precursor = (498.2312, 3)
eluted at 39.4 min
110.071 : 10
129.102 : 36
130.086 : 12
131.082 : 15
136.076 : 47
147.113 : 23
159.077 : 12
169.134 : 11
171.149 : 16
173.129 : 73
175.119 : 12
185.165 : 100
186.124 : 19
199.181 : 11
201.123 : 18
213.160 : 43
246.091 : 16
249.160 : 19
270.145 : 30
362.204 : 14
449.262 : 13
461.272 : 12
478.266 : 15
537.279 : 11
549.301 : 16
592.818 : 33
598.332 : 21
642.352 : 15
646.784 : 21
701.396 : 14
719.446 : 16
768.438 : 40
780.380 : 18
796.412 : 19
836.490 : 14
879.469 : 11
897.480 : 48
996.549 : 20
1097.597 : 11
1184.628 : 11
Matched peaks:
  129.10 y(1)-H2O
  130.09 y(1)-NH3
  136.08 imm Y
  147.11 y(1)
  246.09 b(2)
ID: MNVYEYAM[+15.9949]KAEK
How sure: weak
Competing matches: TVC[+57.0215]TNHGWGSAFR - very weak
More than one peptide fits the precursor and some of the fragments.

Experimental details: Species in the dataset: Sulfurospirillum multivorans and Sulfurospirillum cavolei NBRC 109482. Digestion was done with trypsin. Tandem mass spectra were obtained on Orbitrap Fusion by means of HCD fragmentation.